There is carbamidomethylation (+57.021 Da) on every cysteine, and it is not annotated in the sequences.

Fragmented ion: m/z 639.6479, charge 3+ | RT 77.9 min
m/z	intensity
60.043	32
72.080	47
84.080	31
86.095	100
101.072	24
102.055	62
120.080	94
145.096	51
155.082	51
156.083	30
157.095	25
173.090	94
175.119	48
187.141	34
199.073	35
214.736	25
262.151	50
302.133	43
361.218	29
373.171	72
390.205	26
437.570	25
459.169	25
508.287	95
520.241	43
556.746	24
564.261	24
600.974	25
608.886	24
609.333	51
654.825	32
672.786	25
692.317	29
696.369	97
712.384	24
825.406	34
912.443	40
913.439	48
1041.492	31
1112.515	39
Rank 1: ATEAFATIAESESTFVSR [99%]
Mods: none | Molecular formula: C83H129N21O31 | Monoisotopic mass: 1915.9163 Da | Mass error: +2.9 ppm | Explained intensity: 71% | Cleavages seen: 15 of 17 | Observed mass: 1915.922 Da | Stretches of unproven order: A1-T2, A6-T7
Assignments: 72.080 Imm-V, 86.095 Imm-L/I, 102.055 Imm-E, 120.080 Imm-F, 145.096 a2, 155.082 b2-H2O, 173.090 b2, 175.119 y1, 262.151 y2, 302.133 b3, 361.218 y3, 373.171 b4, 508.287 y4, 520.241 b5, 609.333 y5, 654.825 y12-H2O++, 692.317 b7, 696.369 y6, 825.406 y7, 912.443 y8, 1041.492 y9, 1112.515 y10

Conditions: Taxon: Haloferax mediterranei ATCC 33500. Conditions of this sample: strain: R-4 (ATCC 33500); material: membrane fraction (detergent micelles); genotype: wild type; treatment: anaerobic with 50 mM nitrate (denitrifying); time: 6 days anaerobic incubation; medium: 20% salt water with 0.5% yeast extract; extract: Triton X-100 solubilised membrane proteins; method: reversed-phase peptide LC, positive ESI QTOF, Auto MS/MS. Proteins were digested with trypsin. Peptide fragmentation: CID.